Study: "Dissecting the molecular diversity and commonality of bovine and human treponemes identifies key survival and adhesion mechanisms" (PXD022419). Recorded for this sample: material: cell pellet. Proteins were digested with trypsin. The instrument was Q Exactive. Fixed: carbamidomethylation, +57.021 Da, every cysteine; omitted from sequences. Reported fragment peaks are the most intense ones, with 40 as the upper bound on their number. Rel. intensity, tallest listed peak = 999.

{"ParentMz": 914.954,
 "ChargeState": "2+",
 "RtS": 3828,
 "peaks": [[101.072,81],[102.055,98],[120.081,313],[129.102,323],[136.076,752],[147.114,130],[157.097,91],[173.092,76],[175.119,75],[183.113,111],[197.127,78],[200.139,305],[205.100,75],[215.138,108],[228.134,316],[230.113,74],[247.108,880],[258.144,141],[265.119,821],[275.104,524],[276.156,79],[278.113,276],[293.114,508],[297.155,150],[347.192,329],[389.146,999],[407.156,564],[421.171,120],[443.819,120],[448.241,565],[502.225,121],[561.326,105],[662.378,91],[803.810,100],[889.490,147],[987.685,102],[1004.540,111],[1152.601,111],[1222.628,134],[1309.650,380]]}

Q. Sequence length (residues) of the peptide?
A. Its length is 16 residues.

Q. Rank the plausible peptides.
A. {"EYNLSAFDVQTLTAEK": 0.99}

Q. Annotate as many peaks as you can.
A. imm Q (101.072), a1 (102.055), imm F (120.081), y1-H2O (129.102), imm Y (136.076), y1 (147.114), internal TA (173.092), internal TL-H2O (197.127), internal NL-CO (200.139), internal TL (215.138), internal NL (228.134), internal QT (230.113), y2-H2O (258.144), a2 (265.119), b2-H2O (275.104), y2 (276.156), internal YN (278.113), b2 (293.114), y3 (347.192), b3-H2O (389.146), b3 (407.156), internal SAFD (421.171), y4 (448.241), b4-H2O (502.225), y5 (561.326), y6 (662.378), y8 (889.490), y9 (1004.540), y11 (1222.628), y12 (1309.650)

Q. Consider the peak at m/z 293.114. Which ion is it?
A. The peak at m/z 293.114 is b2: the first 2 residues (EY), charge 1+.

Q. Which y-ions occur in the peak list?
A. y1, y2, y3, y4, y5, y6, y8, y9, y11 and y12.

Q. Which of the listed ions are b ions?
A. b2 and b3.